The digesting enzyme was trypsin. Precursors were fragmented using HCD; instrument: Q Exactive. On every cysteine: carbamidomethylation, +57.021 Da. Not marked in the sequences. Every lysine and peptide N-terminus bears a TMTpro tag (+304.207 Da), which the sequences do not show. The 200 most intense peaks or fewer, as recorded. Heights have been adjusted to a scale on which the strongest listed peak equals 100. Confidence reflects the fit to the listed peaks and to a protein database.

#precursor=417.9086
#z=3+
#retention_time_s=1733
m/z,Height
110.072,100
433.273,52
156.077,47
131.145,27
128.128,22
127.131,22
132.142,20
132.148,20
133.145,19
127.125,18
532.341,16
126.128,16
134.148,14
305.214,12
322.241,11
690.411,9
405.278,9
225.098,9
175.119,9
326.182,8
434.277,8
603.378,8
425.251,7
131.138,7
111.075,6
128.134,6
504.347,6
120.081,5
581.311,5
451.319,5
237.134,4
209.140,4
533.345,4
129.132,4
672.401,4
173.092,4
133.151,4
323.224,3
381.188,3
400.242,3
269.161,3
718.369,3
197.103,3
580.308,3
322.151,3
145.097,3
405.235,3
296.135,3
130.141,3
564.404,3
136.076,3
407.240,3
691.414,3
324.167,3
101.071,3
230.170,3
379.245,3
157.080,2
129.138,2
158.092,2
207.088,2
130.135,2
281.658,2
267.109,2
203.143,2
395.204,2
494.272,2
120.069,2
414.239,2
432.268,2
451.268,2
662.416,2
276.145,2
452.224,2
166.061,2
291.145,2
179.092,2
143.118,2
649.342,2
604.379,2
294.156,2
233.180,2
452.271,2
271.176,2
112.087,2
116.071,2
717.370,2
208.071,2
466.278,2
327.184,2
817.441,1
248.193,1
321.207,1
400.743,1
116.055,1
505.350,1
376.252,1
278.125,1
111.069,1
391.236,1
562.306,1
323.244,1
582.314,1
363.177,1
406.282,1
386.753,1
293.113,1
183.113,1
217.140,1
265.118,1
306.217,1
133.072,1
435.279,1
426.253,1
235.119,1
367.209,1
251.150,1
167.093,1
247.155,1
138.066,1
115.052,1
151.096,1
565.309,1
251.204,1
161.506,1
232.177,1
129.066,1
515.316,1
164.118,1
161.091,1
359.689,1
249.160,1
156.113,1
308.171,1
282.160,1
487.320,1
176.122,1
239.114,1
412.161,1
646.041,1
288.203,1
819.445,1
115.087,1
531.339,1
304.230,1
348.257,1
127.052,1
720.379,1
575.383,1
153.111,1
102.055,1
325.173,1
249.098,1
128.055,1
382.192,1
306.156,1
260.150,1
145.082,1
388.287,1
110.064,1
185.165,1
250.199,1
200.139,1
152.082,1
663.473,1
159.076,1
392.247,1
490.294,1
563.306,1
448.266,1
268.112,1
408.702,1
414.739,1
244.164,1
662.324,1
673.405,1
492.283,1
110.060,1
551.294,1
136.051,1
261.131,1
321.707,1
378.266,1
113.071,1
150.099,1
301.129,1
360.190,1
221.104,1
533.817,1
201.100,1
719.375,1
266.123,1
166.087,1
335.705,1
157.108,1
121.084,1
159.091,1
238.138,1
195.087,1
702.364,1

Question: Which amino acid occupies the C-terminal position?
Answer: Residue: histidine (H).

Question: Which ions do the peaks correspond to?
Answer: y1 = 156.077, y2 = 269.161, y3 = 326.182, y4 = 425.251, y5 = 562.306, y5^2 = 281.658, y6 = 649.342, y7 = 720.379, y8 = 819.445, b1 = 433.273, b2 = 532.341, b3 = 603.378, b4 = 690.411, b5^2 = 414.239, b7^2 = 492.283, y1-H2O = 138.066, y2-H2O = 251.150, y3-H2O = 308.171, y4-H2O = 407.240, y7-H2O = 702.364, b2-NH3 = 515.316, b4-H2O = 672.401, b5-H2O^2 = 405.235, a1 = 405.278, a2 = 504.347, a3 = 575.383, a4 = 662.416, internal AS = 159.076, internal SH-CO = 197.103, internal SH-H2O = 207.088, internal HV-CO = 209.140, internal SH = 225.098, internal HV = 237.134, internal ASH-H2O = 278.125, internal HVG = 294.156, internal ASH = 296.135, internal SHV-H2O = 306.156, internal SHV = 324.167, internal SHVG = 381.188, internal VASH = 395.204, immonium Q = 101.071, immonium H = 110.072, whole tag = 305.214, reporter ion = 126.128, reporter ion = 127.125, reporter ion = 127.131, reporter ion = 128.128, reporter ion = 128.134, reporter ion = 129.132, reporter ion = 129.138, reporter ion = 130.135, reporter ion = 130.141, reporter ion = 131.138, reporter ion = 131.145, reporter ion = 132.142, reporter ion = 132.148, reporter ion = 133.145, reporter ion = 133.151, reporter ion = 134.148, immonium H+i = 111.075, y1+i = 157.080, internal HV+i = 238.138, y5^2+i = 282.160, whole tag+i = 306.217, internal SHV+i = 325.173, y3+i = 327.184, internal SHVG+i = 382.192, a1+i = 406.282, b5^2+i = 414.739, y4+i = 426.253, b1+i = 434.277, b1+2i = 435.279, a2+i = 505.350, b2+i = 533.345, y5+i = 563.306, b3+i = 604.379, b4-H2O+i = 673.405, b4+i = 691.414

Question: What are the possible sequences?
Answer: {"QVASHVGLH": "very strong, 99%"}

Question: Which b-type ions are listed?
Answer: b1, b2, b3, b4, b5 and b7.

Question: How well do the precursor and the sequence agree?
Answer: The mass error is -1.3 ppm, as the calculated m/z is 417.9091.